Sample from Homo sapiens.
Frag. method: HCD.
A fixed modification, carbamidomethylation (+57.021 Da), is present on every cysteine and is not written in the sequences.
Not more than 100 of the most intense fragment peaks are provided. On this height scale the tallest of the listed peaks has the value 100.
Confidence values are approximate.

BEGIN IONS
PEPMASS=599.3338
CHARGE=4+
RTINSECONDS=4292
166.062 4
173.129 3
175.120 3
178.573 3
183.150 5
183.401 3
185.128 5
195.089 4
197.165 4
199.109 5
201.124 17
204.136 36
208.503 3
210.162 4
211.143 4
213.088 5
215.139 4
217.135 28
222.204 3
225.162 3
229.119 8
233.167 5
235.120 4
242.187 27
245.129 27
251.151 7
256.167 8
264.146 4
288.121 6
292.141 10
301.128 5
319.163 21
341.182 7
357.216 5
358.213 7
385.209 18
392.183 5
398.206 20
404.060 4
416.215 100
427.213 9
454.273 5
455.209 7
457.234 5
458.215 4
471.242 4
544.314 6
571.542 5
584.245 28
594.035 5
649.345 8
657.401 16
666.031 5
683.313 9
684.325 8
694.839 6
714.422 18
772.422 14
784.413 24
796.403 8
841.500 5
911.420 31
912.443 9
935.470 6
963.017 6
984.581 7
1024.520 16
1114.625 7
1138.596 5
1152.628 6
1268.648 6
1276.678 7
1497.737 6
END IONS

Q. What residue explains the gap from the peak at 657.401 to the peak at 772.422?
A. Peak-to-peak difference 115.021; matches aspartate (D), residue mass 115.027.

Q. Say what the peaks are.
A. {"204.136": "y2", "319.163": "y3", "416.215": "y4", "544.314": "y5", "657.401": "y6", "772.422": "y7", "984.581": "y9", "1276.678": "y11", "784.413": "y14 2+", "963.017": "y17 2+", "242.187": "b2", "714.422": "b6", "398.206": "y4-H2O", "264.146": "y5-NH3 2+", "225.162": "b2-NH3", "454.273": "b8-NH3 2+", "292.141": "int(PGH)", "341.182": "int(KPN[+0.9840])", "357.216": "int(KVE)", "358.213": "int(PFL)", "392.183": "int(YEV)", "455.209": "int(PGHY)", "457.234": "int(EVLD)", "584.245": "int(PGHYE)", "649.345": "int(PFLPGH)", "683.313": "int(PGHYEV)"}

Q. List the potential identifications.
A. LKVEPFLPGHYEVLDLKPN[+0.9840]GK [99%]